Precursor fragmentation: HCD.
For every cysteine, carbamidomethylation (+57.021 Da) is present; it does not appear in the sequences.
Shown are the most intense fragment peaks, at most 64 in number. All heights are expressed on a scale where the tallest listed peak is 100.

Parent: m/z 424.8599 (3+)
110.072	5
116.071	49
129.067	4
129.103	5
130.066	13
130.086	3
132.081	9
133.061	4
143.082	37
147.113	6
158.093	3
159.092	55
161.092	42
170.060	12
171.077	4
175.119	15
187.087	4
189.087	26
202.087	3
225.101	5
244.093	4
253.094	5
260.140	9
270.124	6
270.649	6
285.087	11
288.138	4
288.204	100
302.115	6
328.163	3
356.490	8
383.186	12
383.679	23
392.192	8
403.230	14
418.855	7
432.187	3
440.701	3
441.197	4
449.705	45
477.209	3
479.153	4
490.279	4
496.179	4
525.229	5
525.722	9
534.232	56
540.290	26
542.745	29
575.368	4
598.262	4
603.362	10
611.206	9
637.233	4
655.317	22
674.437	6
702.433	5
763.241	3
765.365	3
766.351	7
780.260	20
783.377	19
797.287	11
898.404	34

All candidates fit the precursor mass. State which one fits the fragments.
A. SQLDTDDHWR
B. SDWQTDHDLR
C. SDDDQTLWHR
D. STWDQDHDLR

Option D. A count of matched b and y ions gives 1 for A, 7 for B, 1 for C and 13 for D.

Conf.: very high
Ions assigned:
288.204 → y2+
534.232 → y8-NH3++
159.092 → Imm-W
449.705 → y7++
161.092 → a2+
898.404 → y7+
542.745 → y8++
189.087 → b2+
540.290 → y4+
383.679 → y6-NH3++
655.317 → y5+
783.377 → y6+
175.119 → y1+
403.230 → y3+
383.186 → y6-H2O++
260.140 → internal TW-CO
392.192 → y6++
766.351 → y6-NH3+
418.855 → p-H2O+++
270.649 → y4++
302.115 → internal WD
270.124 → internal TW-H2O
110.072 → Imm-H
253.094 → internal DH
496.179 → internal DQDH
244.093 → internal DQ
288.138 → internal TW
441.197 → y7-NH3++
171.077 → b2-H2O+
158.093 → y1-NH3+
328.163 → y5++
765.365 → y6-H2O+
440.701 → y7-H2O++